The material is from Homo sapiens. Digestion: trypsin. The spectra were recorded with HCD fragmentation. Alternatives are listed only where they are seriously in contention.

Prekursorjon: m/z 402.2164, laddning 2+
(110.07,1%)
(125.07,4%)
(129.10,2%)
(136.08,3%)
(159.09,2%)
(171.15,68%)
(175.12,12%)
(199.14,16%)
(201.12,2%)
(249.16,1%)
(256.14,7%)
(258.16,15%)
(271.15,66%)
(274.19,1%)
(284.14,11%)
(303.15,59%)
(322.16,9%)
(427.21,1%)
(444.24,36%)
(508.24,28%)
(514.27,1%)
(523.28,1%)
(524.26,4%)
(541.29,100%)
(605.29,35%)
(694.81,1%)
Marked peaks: immonium W (159.09); a2+ (171.15); y1+ (175.12); b2+ (199.14); internal-PW-CO (256.14); y2-CH4SO+ (258.16); y4-CH4SO++ (271.15); internal-PW (284.14); y4++ (303.15); y2+ (322.16); y3-CH4SO+ (444.24); y3+ (508.24); y4-CH4SO+ (541.29); y4+ (605.29)
First choice: VVPWM[+15.9949]R
Estimated confidence: highly likely, 95%
Modifications: oxidation on M5
Calculated monoisotopic mass: 802.4160 Da
Error: +2.8 ppm
Cleavages seen: 4 of 5
Protein match: RNA polymerase II-associated factor 1 homolog (PAF1, Q8N7H5)
Precursor neutral mass: 802.418 Da
Residues whose order the peaks leave open: none